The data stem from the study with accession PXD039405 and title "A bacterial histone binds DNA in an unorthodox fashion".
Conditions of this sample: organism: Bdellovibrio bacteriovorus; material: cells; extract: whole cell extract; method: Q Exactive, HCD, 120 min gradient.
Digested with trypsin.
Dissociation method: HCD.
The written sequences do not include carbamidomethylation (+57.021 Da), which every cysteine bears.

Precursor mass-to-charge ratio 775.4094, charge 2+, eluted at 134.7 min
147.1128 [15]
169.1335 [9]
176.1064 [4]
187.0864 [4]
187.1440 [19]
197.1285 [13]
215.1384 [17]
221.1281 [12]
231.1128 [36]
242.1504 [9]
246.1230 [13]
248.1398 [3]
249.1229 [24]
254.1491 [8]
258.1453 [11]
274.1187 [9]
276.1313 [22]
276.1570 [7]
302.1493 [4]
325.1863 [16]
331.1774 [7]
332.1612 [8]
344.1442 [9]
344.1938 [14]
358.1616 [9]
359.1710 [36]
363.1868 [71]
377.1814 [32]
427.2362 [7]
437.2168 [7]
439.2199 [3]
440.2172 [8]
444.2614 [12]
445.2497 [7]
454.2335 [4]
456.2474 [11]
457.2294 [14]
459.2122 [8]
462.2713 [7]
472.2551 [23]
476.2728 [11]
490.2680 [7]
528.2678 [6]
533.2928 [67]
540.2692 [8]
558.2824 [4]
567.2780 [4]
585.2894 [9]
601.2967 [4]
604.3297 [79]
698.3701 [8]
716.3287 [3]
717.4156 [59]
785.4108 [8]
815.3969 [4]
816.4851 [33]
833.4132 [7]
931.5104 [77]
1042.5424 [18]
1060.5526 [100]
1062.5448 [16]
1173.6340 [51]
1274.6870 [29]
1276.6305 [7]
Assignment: GAFTLEDVIAGISEK (almost certain)
Molecular formula: C69H112N16O24
Cleavages seen: 12 of 14
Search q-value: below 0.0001
Protein match: Nucleoside triphosphate pyrophosphohydrolase (B9G79_11400, A0A1Z3NDE8)
Residues: 110-124
Protein's organism: Bdellovibrio bacteriovorus
Precursor neutral mass: 1548.804 Da
Order not fixed by the main ion series: G1-F3
Peak identities:
  147.1128 y1
  187.1440 int. TL-CO
  197.1285 int. TL-H2O
  215.1384 int. TL
  221.1281 int. FT-CO
  231.1128 int. FT-H2O
  242.1504 int. IAG
  248.1398 a3
  249.1229 int. FT
  258.1453 y2-H2O
  276.1313 b3
  276.1570 y2
  344.1442 int. EDV
  358.1616 int. LED
  359.1710 b4-H2O
  363.1868 y3
  377.1814 b4
  457.2294 int. LEDV
  459.2122 int. TLED
  462.2713 a5
  472.2551 b5-H2O
  476.2728 y4
  490.2680 b5
  533.2928 y5
  601.2967 b6-H2O
  604.3297 y6
  716.3287 b7-H2O
  717.4156 y7
  815.3969 b8-H2O
  816.4851 y8
  833.4132 b8
  931.5104 y9
  1042.5424 y10-H2O
  1060.5526 y10
  1173.6340 y11